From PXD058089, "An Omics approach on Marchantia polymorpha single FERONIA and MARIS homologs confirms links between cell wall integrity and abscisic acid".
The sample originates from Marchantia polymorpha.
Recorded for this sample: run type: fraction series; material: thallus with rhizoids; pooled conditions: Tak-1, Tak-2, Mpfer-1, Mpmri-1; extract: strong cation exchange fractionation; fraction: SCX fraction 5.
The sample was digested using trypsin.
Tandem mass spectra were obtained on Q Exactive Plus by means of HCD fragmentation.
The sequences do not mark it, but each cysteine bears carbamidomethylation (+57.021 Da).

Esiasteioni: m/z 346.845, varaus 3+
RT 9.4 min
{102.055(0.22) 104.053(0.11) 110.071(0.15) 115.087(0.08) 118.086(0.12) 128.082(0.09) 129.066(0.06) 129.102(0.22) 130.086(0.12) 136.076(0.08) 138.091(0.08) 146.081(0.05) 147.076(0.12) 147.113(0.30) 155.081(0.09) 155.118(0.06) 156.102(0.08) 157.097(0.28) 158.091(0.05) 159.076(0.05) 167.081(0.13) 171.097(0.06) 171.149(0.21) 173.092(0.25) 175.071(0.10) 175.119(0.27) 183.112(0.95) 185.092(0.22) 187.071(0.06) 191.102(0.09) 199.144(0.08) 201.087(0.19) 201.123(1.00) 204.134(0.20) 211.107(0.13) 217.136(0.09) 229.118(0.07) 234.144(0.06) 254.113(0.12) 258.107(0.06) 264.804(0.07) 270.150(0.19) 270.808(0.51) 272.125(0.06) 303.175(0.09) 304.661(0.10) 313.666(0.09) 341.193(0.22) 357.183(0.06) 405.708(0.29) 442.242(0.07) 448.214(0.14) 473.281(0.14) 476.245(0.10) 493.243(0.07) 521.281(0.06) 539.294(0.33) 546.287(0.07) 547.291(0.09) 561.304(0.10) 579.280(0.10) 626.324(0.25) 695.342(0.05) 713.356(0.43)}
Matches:
- EVPSSPTHGK | 99%
Modifications: none; Calculated monoisotopic mass: 1037.5142 Da; Cleavages seen: 8 of 9; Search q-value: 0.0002; Protein: Uncharacterized protein (MARPO_0081s0068, A0A2R6WKH0); Residues whose order the peaks leave open: E1-V2
Interpreted peaks:
147.113: y1+
204.134: y2+
341.193: y3+
171.097: y3++
442.242: y4+
539.294: y5+
270.150: y5++
626.324: y6+
313.666: y6++
713.356: y7+
357.183: y7++
405.708: y8++
270.808: y8+++
229.118: b2+
129.102: y1-H2O+
130.086: y1-NH3+
521.281: y5-H2O+
304.661: y6-H2O++
695.342: y7-H2O+
211.107: b2-H2O+
579.280: b6-H2O+
102.055: a1+
201.123: a2+
147.076: internal SS-CO
157.097: internal PS-CO
167.081: internal PS-H2O
175.071: internal SS
185.092: internal PS
254.113: internal PSS-H2O
272.125: internal PSS
110.071: imm. H